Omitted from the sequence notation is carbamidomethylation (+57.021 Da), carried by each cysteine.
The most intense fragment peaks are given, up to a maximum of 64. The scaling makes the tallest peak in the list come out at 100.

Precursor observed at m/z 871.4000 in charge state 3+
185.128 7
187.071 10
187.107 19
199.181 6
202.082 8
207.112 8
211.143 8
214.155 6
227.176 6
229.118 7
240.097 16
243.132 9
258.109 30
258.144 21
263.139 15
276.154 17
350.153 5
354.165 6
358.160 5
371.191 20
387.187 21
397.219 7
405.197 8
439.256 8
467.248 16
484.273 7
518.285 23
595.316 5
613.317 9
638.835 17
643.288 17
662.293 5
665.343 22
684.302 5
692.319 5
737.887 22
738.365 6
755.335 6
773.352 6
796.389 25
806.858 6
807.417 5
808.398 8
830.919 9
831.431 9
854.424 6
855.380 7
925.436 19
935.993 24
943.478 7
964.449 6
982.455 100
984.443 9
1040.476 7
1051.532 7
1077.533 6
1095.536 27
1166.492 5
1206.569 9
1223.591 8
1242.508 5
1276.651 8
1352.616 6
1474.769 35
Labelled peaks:
187.071: GE internal
199.181: LI-CO internal
202.082: NS internal
227.176: LI internal
240.097: b2-H2O
243.132: EL internal
258.109: b2
258.144: y2-H2O
276.154: y2
354.165: b3-NH3
371.191: b3
387.187: y3-H2O
405.197: y3
467.248: b4-NH3
484.273: b4
518.285: y4
595.316: b5-H2O
613.317: b5
665.343: y5
755.335: b6-H2O
773.352: b6
796.389: y6
855.380: b7-NH3
925.436: y7
964.449: y8-H2O
982.455: y8
1040.476: b9-NH3
1077.533: y9-H2O
1095.536: y9
1206.569: y10-NH3
1223.591: y10
1242.508: b11-NH3
1352.616: y11
Candidates, best first: {"QELIECVANSDEQLGEMFLEEK with an M+1 precursor": 0.75, "QELIECVAN(deam)SDEQLGEMFLEEK": 0.10}
The 1 Da shift has two readings: isotope or deamidation.
Measured neutral mass: 2611.178 Da (M+1 peak)

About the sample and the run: Sampled organism(s): Homo sapiens. Sample conditions: material: cultured cells; medium: RPMI 1640 with 10% fetal calf serum. Digestion was done with trypsin. Note that fragmentation was by HCD.